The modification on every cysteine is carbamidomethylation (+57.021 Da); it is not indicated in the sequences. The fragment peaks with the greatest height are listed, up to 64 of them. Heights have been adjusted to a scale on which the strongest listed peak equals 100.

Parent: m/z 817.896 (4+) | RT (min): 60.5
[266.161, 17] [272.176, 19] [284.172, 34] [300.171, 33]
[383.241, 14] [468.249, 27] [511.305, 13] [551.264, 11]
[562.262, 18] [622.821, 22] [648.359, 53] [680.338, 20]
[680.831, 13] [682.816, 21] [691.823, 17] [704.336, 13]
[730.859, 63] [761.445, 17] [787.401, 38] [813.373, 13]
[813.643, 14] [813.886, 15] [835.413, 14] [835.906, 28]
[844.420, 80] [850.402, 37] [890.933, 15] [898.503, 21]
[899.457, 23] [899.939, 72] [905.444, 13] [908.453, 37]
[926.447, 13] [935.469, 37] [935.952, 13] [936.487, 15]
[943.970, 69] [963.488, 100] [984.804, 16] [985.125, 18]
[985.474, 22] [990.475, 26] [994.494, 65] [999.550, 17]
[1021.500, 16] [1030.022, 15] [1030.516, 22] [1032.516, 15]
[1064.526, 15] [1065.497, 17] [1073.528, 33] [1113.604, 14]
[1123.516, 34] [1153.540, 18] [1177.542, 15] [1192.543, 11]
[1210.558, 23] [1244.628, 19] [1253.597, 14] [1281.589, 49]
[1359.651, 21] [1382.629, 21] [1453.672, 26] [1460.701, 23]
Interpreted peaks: 266.161 y_2-H2O+, 272.176 a_2+, 284.172 y_2+, 300.171 b_2+, 383.241 y_3+, 511.305 y_4+, 562.262 b_8++, 622.821 y_10++, 648.359 y_5+, 680.338 y_11++, 682.816 b_11-H2O++, 691.823 b_11++, 730.859 y_12++, 761.445 y_6+, 787.401 y_13++, 813.643 parent-NH3++++, 813.886 parent-NH3++++ iso1, 835.413 y_14-H2O++, 835.906 y_14-NH3++, 844.420 y_14++, 850.402 b_6+, 898.503 y_7+, 899.457 y_15-H2O++, 899.939 y_15-NH3++, 908.453 y_15++, 943.970 y_16++, 963.488 b_7+, 990.475 y_25+++, 994.494 y_17++, 999.550 y_8+, 1021.500 y_18-NH3++, 1030.022 y_18++, 1030.516 y_18++ iso1, 1064.526 y_19-H2O++, 1073.528 y_19++, 1113.604 y_9+, 1123.516 b_8+, 1153.540 y_20++, 1192.543 b_9-H2O+, 1210.558 b_9+, 1244.628 y_10+, 1253.597 y_22++, 1281.589 b_10+, 1359.651 y_11+, 1382.629 b_11+, 1453.672 b_12+, 1460.701 y_12+
Peptide matches:
* LWFRCSLCSATAQNLTDMNTHIHQVHK (0.99)
Formula: C140H218N44O41S3
Backbone bonds with an ion: 22 of 26
From protein: E3 SUMO-protein ligase ZNF451 (ZNF451, Q9Y4E5)
Position in protein: 751-777
Organism: Homo sapiens
Precursor neutral mass: 3267.555 Da

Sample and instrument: Species sampled: Homo sapiens. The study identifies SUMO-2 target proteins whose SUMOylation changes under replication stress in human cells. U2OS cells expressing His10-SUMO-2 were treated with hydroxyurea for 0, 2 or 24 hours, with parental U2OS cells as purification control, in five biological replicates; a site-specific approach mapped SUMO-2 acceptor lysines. Experimental condition: strain: U2OS; treatment: hydroxyurea; time: 24 h; extract: His10-SUMO-2 conjugate purification (denaturing). Digest: trypsin. Fragment ions were generated by HCD.